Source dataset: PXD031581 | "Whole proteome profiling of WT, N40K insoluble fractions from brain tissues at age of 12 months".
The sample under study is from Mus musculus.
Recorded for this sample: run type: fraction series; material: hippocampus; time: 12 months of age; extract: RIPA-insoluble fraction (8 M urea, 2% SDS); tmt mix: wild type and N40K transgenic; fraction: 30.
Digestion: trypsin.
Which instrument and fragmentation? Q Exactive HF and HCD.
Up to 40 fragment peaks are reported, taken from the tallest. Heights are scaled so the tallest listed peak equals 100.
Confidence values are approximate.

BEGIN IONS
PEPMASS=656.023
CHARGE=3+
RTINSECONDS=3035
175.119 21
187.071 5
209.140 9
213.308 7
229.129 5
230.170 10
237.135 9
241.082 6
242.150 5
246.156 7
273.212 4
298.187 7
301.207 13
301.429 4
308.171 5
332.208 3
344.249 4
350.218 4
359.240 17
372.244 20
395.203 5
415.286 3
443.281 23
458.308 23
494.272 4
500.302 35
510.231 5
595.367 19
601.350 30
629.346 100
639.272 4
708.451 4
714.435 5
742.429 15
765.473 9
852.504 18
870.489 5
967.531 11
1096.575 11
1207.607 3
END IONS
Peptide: (tmt)-AAAGELQEDSGLHVLAR
How sure: 0.99
Calculated monoisotopic mass: 1965.0482 Da | Explained intensity: 93% | Bond coverage: 16 of 16 | Protein: EF hand domain containing 2 (Efhd2, Q8C845) | Location: 160-176 | Observed mass: 1965.047 Da | Residues the ladder does not order: none
Annotation:
m/z 629.346: b_5+
m/z 500.302: b_4+
m/z 601.350: a_5+
m/z 458.308: y_4+
m/z 443.281: b_3+
m/z 175.119: y_1+
m/z 372.244: b_2+
m/z 595.367: y_5+
m/z 852.504: y_8+
m/z 359.240: y_3+
m/z 742.429: b_6+
m/z 301.207: b_1+
m/z 1096.575: y_10+
m/z 967.531: y_9+
m/z 230.170: tag ion
m/z 765.473: y_7+
m/z 209.140: internal HV-CO
m/z 237.135: internal HV
m/z 298.187: y_5++
m/z 246.156: y_2+
m/z 229.129: y_2-NH3+
m/z 187.071: internal GE
m/z 395.203: internal SGLH
m/z 308.171: internal GLH
m/z 870.489: b_7+
m/z 242.150: internal LQ
m/z 714.435: a_6+
m/z 344.249: a_2+
m/z 273.212: a_1+
m/z 350.218: internal LHV
m/z 708.451: y_6+
m/z 1207.607: y_11-NH3+
m/z 415.286: a_3+